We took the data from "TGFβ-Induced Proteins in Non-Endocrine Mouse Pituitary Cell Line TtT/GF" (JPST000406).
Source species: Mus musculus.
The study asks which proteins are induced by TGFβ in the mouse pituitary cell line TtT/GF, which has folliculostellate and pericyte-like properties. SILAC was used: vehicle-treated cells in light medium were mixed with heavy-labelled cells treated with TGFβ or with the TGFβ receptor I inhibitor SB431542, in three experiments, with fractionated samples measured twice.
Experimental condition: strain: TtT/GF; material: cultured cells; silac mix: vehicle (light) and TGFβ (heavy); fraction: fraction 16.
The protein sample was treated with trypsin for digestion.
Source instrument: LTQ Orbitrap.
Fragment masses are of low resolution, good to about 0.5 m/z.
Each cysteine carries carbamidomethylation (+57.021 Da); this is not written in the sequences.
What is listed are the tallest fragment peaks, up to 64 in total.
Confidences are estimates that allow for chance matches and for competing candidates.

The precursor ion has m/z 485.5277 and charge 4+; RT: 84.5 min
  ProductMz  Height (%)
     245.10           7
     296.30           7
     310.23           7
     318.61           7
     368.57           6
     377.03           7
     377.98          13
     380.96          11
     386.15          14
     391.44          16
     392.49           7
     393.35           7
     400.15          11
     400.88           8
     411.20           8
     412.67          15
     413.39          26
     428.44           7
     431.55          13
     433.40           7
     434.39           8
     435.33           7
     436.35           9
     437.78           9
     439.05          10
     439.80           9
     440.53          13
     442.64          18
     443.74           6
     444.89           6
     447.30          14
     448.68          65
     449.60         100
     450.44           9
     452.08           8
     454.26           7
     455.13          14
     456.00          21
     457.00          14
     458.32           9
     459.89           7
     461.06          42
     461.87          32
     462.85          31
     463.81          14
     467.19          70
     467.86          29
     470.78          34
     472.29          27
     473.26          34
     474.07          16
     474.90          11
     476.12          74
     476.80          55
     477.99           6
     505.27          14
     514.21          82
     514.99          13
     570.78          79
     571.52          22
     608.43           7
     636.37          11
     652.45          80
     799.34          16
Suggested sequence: ALHGEQYLELYK[+6.0201]PLPR[+6.0201]
Confidence in the match: secure, 98%
Molecular formula: C78[13C]12H139N23O24
Monoisotopic mass: 1938.0766 Da
Precursor error: +2.6 ppm
Share of listed intensity explained: 21%
Cleavages seen: 3 of 15
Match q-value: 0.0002
Measured neutral mass: 1938.082 Da
Interpreted peaks:
318.61,b6++
400.15,b7++
514.21,y8++
570.78,y9++
636.37,b6
652.45,y10++
799.34,b7